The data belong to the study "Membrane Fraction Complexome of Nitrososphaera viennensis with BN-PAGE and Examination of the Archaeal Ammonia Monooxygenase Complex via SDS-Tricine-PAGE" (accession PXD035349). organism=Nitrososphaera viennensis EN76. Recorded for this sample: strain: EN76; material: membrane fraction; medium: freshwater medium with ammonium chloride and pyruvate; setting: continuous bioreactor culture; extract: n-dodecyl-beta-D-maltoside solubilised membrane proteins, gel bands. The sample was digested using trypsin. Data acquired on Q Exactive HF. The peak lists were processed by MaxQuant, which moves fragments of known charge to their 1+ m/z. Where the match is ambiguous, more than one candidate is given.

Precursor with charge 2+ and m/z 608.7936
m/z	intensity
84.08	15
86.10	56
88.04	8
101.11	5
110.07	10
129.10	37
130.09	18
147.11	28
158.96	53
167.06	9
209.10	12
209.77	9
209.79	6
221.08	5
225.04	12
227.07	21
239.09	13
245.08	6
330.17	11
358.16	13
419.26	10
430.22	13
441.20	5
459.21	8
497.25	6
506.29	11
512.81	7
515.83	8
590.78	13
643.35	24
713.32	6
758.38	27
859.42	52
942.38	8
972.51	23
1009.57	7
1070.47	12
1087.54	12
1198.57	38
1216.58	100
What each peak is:
  147.11 y1+ +K
  419.26 y4+ +SGK
  506.29 y5+ +S
  643.35 y6+ +H
  758.38 y7+ +D
  859.42 y8+ +T
  430.22 y8++
  972.51 y9+ +L
  1087.54 y10+ +D
  245.08 b2+ +[+42.0106]-SD
  358.16 b3+ +L
  459.21 b4+ +T
  942.38 b9+
  1070.47 b10+ +K
  129.10 y1-H2O+
  130.09 y1-NH3+
  227.07 b2-H2O+
  441.20 b4-H2O+
  330.17 a3+
  1216.58 prec+
  84.08 immonium K-NH3
  86.10 immonium L/I
  88.04 immonium D
  101.11 immonium K
  110.07 immonium H
Call: [+42.0106]-SDLTDHSSGKK 99%
Modifications: acetylation on the N-terminus | Formula: C49H81N15O21 | Intensity explained: 72% | Species: Nitrososphaera viennensis | Neutral mass: 1215.573 Da | Residues the ladder does not order: S8-G9